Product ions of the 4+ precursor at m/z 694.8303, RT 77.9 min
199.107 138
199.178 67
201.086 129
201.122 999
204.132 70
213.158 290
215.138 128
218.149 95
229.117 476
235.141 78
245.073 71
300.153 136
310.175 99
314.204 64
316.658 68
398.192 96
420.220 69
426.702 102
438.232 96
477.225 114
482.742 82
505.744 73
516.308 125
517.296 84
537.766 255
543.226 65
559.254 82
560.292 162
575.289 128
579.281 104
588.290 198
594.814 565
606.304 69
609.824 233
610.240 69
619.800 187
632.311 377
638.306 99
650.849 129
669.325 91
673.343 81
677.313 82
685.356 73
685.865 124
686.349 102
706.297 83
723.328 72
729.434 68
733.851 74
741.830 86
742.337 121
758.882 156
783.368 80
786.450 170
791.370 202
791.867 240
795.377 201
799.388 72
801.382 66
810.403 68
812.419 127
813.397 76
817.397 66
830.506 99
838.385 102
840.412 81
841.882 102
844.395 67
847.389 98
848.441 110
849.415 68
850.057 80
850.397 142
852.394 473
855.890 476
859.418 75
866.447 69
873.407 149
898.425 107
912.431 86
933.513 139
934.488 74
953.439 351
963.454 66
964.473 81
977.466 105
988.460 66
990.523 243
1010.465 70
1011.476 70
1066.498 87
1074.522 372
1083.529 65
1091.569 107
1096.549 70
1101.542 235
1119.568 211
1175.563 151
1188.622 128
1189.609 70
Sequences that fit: no reliable match
Measured neutral mass: 2775.292 Da

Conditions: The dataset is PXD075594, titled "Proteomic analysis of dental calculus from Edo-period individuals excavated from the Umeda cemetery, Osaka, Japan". Sample conditions: organism: Homo sapiens; material: dental calculus (archaeological). The digesting enzyme was trypsin. Tandem mass spectra were obtained on Q Exactive Plus by means of HCD fragmentation.